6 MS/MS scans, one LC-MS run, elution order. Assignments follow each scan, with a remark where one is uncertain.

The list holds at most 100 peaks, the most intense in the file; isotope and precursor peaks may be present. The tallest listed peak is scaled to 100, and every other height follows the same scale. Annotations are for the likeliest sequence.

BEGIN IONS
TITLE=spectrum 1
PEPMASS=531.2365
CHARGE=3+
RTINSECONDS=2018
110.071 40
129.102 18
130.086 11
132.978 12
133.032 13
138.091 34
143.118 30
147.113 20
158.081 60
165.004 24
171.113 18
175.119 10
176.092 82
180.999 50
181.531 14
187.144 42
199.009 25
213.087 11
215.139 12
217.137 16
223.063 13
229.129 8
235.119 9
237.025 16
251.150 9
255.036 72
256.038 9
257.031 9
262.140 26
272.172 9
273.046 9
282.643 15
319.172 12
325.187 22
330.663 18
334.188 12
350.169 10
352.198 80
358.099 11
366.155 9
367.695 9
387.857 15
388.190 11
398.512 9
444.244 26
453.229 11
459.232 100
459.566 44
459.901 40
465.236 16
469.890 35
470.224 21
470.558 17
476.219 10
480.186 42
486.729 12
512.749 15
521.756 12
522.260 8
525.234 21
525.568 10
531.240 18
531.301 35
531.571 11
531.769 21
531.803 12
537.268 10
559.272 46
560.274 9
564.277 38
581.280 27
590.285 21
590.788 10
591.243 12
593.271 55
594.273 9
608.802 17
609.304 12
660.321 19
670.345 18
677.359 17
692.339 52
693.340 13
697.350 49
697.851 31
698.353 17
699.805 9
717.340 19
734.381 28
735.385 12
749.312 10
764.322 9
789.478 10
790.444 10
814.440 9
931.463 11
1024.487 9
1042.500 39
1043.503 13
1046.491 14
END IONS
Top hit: none found

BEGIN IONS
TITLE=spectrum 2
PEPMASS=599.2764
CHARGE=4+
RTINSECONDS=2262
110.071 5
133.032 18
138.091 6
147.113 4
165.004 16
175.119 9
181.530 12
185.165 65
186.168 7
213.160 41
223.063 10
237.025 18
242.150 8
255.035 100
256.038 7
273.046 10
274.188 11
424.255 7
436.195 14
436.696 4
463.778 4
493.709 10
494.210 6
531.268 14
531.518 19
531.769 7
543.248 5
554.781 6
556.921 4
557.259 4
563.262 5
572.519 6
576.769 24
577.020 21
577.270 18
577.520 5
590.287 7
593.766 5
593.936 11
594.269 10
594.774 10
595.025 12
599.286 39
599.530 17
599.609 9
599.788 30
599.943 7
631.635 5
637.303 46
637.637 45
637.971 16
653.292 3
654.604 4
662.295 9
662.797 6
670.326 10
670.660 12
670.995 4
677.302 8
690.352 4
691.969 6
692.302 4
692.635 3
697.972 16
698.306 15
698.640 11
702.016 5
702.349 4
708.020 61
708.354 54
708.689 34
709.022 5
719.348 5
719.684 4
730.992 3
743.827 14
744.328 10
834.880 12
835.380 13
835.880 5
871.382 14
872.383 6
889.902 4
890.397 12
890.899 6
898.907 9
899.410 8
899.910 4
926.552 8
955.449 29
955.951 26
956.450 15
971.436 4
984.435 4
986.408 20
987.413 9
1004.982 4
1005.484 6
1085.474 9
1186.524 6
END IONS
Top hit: unknown

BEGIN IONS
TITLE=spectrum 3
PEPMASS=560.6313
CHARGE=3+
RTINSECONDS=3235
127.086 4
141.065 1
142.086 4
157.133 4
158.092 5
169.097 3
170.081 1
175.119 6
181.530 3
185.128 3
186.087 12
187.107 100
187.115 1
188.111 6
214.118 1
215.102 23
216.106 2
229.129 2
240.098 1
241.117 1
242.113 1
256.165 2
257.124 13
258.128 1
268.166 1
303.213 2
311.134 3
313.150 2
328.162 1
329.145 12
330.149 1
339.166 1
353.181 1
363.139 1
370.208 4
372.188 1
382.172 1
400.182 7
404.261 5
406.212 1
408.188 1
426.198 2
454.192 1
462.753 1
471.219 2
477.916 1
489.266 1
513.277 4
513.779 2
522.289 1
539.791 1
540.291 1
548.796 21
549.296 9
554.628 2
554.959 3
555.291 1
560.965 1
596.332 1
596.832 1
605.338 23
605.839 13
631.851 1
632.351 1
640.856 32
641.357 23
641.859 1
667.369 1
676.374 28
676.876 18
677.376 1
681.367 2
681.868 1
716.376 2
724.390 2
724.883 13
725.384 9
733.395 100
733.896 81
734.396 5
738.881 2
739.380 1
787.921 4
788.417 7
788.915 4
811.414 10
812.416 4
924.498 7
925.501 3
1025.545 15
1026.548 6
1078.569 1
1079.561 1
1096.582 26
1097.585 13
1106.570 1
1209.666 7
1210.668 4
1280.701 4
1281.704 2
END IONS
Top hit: unidentified

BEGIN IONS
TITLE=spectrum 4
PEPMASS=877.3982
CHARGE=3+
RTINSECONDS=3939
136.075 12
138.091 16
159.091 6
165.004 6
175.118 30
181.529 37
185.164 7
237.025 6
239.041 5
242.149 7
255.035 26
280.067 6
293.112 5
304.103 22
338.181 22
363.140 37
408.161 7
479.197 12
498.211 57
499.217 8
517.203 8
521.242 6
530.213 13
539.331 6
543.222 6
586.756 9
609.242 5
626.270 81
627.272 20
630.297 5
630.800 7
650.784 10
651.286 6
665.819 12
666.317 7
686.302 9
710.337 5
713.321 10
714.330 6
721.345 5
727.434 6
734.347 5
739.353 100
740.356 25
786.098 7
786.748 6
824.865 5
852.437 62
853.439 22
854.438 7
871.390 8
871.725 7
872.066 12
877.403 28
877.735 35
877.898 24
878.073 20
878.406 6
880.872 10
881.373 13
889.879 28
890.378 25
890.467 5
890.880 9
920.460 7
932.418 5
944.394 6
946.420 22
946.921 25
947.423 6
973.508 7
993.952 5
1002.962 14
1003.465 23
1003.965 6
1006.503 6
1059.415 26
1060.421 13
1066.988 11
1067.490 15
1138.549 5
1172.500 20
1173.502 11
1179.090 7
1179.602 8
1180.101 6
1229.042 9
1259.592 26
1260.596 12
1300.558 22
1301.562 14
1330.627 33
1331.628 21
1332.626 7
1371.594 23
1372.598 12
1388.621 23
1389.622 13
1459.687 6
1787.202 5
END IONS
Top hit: no confident match

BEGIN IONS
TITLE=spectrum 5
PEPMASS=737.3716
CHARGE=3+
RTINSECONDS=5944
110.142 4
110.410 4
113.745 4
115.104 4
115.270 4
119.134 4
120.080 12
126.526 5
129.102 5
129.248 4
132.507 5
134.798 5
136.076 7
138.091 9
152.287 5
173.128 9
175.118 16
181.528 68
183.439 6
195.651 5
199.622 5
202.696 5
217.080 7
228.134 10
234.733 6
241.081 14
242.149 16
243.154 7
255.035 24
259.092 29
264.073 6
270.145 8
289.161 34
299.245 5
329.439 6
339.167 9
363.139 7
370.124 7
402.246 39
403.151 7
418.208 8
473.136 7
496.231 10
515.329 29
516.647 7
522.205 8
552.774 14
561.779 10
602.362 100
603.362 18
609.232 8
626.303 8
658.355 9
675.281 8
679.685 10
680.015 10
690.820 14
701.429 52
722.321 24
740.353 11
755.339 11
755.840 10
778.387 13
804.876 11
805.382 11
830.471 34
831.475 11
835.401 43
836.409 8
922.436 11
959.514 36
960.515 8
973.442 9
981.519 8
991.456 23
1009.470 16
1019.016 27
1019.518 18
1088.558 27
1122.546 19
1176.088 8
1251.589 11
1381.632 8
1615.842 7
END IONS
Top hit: unassigned

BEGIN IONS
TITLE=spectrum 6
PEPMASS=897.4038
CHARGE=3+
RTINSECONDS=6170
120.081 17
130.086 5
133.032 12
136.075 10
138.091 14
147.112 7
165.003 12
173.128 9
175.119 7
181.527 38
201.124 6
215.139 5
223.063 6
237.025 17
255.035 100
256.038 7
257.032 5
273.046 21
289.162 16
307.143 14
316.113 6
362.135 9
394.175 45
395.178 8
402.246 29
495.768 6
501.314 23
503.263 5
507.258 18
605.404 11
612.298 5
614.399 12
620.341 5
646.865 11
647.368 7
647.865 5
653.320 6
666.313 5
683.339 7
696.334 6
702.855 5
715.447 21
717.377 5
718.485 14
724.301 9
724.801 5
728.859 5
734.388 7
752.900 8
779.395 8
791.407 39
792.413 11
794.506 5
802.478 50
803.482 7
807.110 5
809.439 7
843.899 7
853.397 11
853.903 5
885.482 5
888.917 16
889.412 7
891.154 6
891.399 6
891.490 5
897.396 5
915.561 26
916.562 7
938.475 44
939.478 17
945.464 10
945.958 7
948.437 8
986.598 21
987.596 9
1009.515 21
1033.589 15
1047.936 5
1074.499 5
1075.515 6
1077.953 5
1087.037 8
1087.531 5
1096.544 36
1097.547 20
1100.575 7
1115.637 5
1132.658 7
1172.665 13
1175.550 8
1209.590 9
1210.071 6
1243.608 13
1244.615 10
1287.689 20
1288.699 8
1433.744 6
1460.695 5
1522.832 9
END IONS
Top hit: no confident match

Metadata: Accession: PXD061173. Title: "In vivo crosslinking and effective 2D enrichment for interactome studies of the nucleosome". The analysed material came from Homo sapiens. Experimental condition: strain: K562; material: whole cells; treatment: in vivo crosslinking with DSBSO; dose: 2 mM DSBSO; extract: DBCO bead affinity enrichment of crosslinked peptides, size exclusion fractionation; fraction: SEC fraction 10. Enzyme: trypsin. Instrument: Orbitrap Eclipse (fragmentation by HCD).